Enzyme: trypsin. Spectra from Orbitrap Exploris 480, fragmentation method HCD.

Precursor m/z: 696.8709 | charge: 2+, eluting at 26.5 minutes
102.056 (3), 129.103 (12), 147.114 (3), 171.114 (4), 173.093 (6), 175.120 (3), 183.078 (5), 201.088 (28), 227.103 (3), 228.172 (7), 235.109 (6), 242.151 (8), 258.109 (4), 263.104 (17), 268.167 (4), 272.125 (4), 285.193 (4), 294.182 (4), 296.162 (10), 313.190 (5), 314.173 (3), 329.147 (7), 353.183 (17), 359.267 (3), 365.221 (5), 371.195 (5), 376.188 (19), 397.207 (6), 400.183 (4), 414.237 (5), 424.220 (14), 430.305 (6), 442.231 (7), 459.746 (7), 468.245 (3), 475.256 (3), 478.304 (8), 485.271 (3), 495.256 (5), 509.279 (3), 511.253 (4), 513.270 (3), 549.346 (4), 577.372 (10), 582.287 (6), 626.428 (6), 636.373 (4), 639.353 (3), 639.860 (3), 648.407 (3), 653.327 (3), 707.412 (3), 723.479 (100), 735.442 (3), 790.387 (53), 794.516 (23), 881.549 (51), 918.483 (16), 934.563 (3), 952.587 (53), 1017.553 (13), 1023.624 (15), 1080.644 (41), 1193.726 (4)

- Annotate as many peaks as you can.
  175.12,y1
235.11,a2
263.10,b2
376.19,b3
459.75,y7(2+)
475.26,b4
509.28,y8(2+)
639.35,y10(2+)
639.86,y10(2+) M+1
790.39,y6
918.48,y7
1017.55,y8

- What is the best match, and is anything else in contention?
  DFIVKPFQQDR
Assignment confidence: 99%
Could also be: none found
Probable co-eluting peptide: EALGAASAPPVALVK, 2+, precursor 697.40. Ions: y1 147.11, b2 201.09, b3 314.17, y3 359.27, b4 371.20, y4 430.31, b5 442.23, b6 513.27, y6 626.43, y7 723.48, y8 794.52, y9 881.55, y10 952.59, y11 1023.62, y12 1080.64, y13 1193.73